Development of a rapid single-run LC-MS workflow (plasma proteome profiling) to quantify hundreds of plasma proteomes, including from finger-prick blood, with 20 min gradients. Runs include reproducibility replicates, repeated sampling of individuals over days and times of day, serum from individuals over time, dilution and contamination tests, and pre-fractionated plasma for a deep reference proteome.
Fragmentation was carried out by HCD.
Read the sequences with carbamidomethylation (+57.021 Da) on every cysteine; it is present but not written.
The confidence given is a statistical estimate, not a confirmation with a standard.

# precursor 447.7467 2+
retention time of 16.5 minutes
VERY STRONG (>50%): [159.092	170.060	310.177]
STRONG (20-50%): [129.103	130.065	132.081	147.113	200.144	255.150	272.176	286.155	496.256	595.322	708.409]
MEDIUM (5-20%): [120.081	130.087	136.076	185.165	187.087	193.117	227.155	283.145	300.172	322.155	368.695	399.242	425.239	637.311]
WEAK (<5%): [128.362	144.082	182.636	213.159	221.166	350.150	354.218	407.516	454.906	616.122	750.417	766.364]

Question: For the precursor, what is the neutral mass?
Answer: Neutral mass = 2 × (m/z − 1.00728) = 893.479 Da.

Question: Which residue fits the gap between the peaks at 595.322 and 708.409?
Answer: Measured gap 113.087 versus residue mass 113.084: a match to leucine or isoleucine (L/I).

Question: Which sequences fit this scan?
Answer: WLVWYK [almost certain, 99%]

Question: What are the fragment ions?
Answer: {"147.113": "y1", "310.177": "y2", "496.256": "y3", "595.322": "y4", "708.409": "y5", "300.172": "b2", "399.242": "b3", "129.103": "y1-H2O", "130.087": "y1-NH3", "272.176": "a2", "185.165": "int. LV-CO", "213.159": "int. LV", "286.155": "int. VW", "322.155": "int. WY-CO", "350.150": "int. WY", "136.076": "immonium Y", "159.092": "immonium W"}

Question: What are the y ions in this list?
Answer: y1, y2, y3, y4 and y5.

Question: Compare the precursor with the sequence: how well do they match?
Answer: Against the calculated m/z of 447.7473, the error is -1.2 ppm.

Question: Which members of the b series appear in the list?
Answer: b2 and b3.